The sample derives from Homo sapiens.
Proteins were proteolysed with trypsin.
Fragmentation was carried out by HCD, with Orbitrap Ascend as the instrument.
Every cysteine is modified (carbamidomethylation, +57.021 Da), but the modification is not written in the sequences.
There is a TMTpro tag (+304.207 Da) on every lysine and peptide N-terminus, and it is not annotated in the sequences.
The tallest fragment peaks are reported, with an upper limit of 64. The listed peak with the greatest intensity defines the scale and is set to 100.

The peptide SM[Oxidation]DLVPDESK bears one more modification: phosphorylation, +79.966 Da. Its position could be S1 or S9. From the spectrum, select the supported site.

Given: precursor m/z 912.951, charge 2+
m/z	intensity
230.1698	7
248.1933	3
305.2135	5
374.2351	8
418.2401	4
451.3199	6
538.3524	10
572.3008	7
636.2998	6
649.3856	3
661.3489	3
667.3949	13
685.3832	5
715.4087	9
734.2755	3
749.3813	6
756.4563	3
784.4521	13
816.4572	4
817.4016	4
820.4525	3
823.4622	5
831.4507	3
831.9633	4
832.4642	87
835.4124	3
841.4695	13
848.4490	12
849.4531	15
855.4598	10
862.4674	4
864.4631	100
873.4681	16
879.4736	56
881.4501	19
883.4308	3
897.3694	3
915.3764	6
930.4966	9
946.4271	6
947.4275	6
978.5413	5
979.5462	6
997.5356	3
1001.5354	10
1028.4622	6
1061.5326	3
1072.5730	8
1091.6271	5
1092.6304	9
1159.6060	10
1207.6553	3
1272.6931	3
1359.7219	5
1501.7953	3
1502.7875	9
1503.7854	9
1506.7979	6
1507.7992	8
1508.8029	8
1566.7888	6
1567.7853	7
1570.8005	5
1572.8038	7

On the basis of y2 at 538.3524, y3 at 667.3949 and y5 at 879.4736, the site that fits is S1, not S9. The modified site is S1, giving S[Phospho]M[Oxidation]DLVPDESK.

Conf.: confident, 99%
Explained peaks:
305.2135  intact tag
451.3199  y1
538.3524  y2
636.2998  b3-H3PO4
649.3856  y3-H2O
667.3949  y3
734.2755  b3
749.3813  b4-H3PO4
848.4490  b5-H3PO4
879.4736  y5
946.4271  b5
947.4275  b5 isotope
978.5413  y6
979.5462  y6 isotope
1091.6271  y7